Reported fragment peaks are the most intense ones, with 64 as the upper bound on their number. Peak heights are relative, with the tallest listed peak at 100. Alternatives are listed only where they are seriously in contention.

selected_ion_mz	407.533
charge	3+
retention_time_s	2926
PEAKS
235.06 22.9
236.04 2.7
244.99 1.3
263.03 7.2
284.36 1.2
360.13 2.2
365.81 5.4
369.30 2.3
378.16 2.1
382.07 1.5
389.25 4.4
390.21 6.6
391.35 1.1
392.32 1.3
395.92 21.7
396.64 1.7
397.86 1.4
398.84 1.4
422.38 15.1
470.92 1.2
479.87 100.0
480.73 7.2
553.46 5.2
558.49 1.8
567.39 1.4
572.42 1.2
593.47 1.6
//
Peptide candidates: {"DFDLYYKEK": 0.99}
PTMs: none; Monoisotopic mass: 1219.5761 Da; Intensity explained: 72%; Cleavages seen: 4 of 8; Residues whose order the peaks leave open: Y5-K9
Annotated peaks:
a2 235.06
b2 263.03
b3-H2O 360.13
y5^2+ 365.81
b3 378.16
y6^2+ 422.38
y7^2+ 479.87
y8^2+ 553.46

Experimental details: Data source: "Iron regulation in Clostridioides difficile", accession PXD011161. The sample comes from Clostridioides difficile 050-P50-2011. Conditions of this sample: material: cells (cytoplasmic proteome); genotype: wild type; treatment: low iron; dose: 0.2 µM iron; time: exponential growth phase; medium: Clostridium difficile minimal medium (CDMM). Protease for the digest: trypsin. Mass spectrometer LTQ Orbitrap Elite, fragmentation CID. Expect fragment mass errors of up to 0.5 m/z.